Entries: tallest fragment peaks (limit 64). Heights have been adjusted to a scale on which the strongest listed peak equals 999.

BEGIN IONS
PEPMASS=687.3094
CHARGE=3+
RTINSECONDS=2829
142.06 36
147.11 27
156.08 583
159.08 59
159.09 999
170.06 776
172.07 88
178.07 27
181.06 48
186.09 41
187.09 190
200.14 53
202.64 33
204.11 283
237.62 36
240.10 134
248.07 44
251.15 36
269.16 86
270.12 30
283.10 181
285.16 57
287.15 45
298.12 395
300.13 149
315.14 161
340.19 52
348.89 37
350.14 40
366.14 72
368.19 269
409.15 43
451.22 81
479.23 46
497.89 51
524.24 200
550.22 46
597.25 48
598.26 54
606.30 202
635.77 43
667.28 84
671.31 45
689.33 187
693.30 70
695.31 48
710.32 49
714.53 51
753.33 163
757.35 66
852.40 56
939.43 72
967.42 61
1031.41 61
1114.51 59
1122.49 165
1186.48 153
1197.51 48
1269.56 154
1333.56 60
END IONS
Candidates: {"WQQGNIFSC[Carbamidomethyl]SVM[Oxidation]HEALH": "confident"}
Modifications: carbamidomethylation on C9 and oxidation on M12; Elemental formula: C89H130N26O27S2; Calculated monoisotopic mass: 2058.9040 Da; Explained intensity: 56%; Backbone bonds with an ion: 11 of 16; Source protein: Immunoglobulin heavy constant gamma 3 (IGHG3, P01860); Organism: Homo sapiens; Order taken from the database: W1-Q2, Q3-I6, H13-E14
Peak assignments: 156.08 y1, 269.16 y2, 340.19 y3, 606.30 y5, 753.33 y6, 852.40 y7, 939.43 y8, 550.22 y9^2, 1186.48 y10, 1333.56 y11, 667.28 y11^2, 315.14 b2, 251.15 y2-H2O, 451.22 y4-H2O, 689.33 y6-CH4SO, 1122.49 y10-CH4SO, 1269.56 y11-CH4SO, 298.12 b2-NH3, 597.25 b5-NH3, 710.32 b6-NH3, 287.15 a2, 172.07 int. GN, 186.09 int. QG, 248.07 int. SC[Carbamidomethyl], 285.16 int. GNI, 300.13 int. QGN, 159.09 imm W

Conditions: Sampled organism(s): Homo sapiens. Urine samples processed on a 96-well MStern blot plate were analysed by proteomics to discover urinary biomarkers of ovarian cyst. The sample: material: urine; method: MStern blot, Q Exactive, 75 min gradient, DDA. Fragmentation was carried out by HCD.